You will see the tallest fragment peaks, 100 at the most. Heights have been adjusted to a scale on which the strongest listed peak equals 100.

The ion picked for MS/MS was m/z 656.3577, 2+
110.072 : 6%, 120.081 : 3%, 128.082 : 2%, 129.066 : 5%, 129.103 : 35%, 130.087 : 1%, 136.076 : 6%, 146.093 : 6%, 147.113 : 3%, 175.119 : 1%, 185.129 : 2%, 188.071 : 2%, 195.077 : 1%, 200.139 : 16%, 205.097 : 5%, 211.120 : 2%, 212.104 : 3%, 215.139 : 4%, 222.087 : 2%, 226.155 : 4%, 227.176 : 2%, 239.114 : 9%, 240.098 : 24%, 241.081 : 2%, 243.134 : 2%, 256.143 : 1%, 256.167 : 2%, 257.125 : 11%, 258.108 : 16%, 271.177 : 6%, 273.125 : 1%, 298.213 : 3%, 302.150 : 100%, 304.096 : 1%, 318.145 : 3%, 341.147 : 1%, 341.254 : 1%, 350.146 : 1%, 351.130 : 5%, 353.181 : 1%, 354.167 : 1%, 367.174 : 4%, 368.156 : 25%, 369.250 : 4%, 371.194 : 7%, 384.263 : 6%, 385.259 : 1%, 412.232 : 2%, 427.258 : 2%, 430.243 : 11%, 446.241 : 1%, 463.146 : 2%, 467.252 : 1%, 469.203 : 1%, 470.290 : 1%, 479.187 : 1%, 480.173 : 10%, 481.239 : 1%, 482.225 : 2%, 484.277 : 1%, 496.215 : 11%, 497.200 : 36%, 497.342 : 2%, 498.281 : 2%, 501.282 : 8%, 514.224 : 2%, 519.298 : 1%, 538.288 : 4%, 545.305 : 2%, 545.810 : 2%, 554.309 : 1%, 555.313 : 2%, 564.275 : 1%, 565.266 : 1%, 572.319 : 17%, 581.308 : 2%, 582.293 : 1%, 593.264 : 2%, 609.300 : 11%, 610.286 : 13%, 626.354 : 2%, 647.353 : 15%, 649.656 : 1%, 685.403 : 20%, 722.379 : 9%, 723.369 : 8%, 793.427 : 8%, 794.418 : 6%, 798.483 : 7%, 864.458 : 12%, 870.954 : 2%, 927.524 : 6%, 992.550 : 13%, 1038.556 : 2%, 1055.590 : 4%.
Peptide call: QQQEILAAKPW
Reliability: 99%
Other contenders: nothing close
Modified residues: none | Bonds covered: 9 of 10 | Protein: COP9 signalosome complex subunit 5 (COPS5, Q92905) | Taxon: Homo sapiens | Residues the ladder does not order: none
Peak assignments:
mz,ion
302.15,y2
497.20,b4-NH3
368.16,b3-NH3
240.10,b2-NH3
685.40,y6
572.32,y5
258.11,internal-QE
200.14,internal-AK
647.35,precursor-H2O^2
610.29,b5-NH3
992.55,b9-H2O
864.46,b8-H2O
430.24,y3
496.22,b4-H2O
257.13,b2
609.30,b5-H2O
722.38,b6-H2O
239.11,b2-H2O
793.43,b7-H2O
723.37,b6-NH3
501.28,y4
371.19,internal-QEI
798.48,y7
384.26,internal-LAAK
271.18,internal-AAK
927.52,y8
205.10,y1
367.17,b3-H2O
369.25,internal-ILAA
1055.59,y9
226.16,internal-KP
215.14,internal-EI-CO
298.21,internal-ILA
243.13,internal-EI
412.23,y3-H2O
256.17,internal-LAA
185.13,internal-LA
514.22,b4
1038.56,y9-NH3
427.26,internal-EILA
545.81,b10-H2O^2 isotope
545.31,b10-H2O^2
227.18,internal-IL
519.30,y9-H2O^2
554.31,b10^2
484.28,internal-QEIL
353.18,internal-QEI-H2O

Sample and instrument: The sample analysed here came from Homo sapiens. The method of fragmentation was HCD.